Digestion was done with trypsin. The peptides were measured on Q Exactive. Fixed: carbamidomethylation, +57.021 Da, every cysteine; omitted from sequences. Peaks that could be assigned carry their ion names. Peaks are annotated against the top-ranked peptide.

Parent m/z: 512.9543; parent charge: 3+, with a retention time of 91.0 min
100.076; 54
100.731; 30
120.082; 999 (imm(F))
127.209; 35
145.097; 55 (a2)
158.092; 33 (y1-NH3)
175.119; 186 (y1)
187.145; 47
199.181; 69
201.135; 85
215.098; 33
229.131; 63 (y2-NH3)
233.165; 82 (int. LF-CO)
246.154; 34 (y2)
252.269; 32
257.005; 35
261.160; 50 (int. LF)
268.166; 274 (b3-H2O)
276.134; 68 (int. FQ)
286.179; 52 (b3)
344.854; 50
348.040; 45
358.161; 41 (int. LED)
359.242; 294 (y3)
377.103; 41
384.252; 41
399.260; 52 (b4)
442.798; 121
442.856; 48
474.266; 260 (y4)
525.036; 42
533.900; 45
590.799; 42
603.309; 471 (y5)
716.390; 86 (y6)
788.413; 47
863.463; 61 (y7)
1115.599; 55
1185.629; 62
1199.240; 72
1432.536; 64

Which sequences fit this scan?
{"ATILFQFLEDIAR": "firm, 99%"}